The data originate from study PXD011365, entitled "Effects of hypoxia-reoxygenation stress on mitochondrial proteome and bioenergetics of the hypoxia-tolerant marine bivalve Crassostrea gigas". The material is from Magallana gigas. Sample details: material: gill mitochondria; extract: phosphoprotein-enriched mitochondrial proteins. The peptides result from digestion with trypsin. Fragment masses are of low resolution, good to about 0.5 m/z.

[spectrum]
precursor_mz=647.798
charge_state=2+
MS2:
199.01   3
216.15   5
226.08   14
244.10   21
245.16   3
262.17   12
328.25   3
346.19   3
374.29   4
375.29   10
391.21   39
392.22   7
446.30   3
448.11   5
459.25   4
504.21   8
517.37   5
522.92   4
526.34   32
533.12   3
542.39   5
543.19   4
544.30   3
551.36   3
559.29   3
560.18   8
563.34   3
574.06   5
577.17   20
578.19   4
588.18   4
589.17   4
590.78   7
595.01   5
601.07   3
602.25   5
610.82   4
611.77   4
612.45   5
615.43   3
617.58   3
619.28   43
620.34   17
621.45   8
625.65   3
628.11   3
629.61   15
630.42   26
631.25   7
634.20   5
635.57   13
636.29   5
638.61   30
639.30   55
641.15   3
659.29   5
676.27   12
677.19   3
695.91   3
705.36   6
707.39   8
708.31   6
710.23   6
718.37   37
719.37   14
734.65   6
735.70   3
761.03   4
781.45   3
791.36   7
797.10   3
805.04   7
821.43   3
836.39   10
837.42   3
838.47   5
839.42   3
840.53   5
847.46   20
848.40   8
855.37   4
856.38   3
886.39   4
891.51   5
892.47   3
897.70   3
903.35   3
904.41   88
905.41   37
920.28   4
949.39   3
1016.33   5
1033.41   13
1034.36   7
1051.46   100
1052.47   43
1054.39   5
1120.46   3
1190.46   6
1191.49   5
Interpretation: NEFGEVDEISR
Confidence: 99%
Molecular formula: C54H83N15O22; Monoisotopic mass: 1293.5837 Da; Intensity explained: 66%; Bond coverage: 9 of 10; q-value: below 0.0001
Matched peaks: {"1051.46": "y9", "904.41": "y8", "1052.47": "y9 13C", "619.28": "y5", "391.21": "b3", "905.41": "y8 13C", "718.37": "y6", "526.34": "y9(2+)", "638.61": "parent-H2O(2+)", "244.10": "b2", "577.17": "b5", "847.46": "y7", "620.34": "y5 13C", "719.37": "y6 13C", "226.08": "b2-H2O", "1033.41": "b9", "262.17": "y2", "676.27": "b6", "375.29": "y3", "848.40": "y7 13C", "504.21": "y4", "560.18": "b5-NH3", "392.22": "b3 13C", "1034.36": "b9 13C", "791.36": "b7", "1016.33": "b9-NH3", "448.11": "b4", "216.15": "a2", "659.29": "b6-NH3", "602.25": "y5-NH3", "920.28": "b8", "578.19": "b5 13C", "886.39": "y8-H2O", "1120.46": "b10", "559.29": "b5-H2O", "903.35": "b8-NH3", "677.19": "b6 13C"}